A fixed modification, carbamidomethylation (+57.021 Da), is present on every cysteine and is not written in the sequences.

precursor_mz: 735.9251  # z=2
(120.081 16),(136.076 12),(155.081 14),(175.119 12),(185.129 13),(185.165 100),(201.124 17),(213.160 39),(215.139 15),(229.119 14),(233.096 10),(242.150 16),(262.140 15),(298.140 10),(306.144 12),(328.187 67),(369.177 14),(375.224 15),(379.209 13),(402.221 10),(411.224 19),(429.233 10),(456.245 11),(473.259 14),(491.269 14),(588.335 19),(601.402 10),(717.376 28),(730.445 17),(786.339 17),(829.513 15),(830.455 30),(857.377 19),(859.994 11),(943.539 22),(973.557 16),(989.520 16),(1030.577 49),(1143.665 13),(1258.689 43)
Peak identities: a2+ = 185.165, int. LS = 201.124, b2+ = 213.160, int. ID = 229.119, y2+ = 262.140, b3+ = 328.187, y3+ = 375.224, int. IDLS = 429.233, int. IENV = 456.245, y5+ = 588.335, y6+ = 717.376, y7+ = 830.455, y8+ = 943.539, y9+ = 1030.577, y10+ = 1143.665, y11+ = 1258.689
What it could be:
1. VIDLSLIENVIDK (very high)
Precursor error: +1.0 ppm
Share of listed intensity explained: 59%
Backbone bonds with an ion: 9 of 12
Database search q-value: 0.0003

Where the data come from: Proteolysis: trypsin. Mass spectrometer: Orbitrap Exploris 480. Fragmentation method: HCD.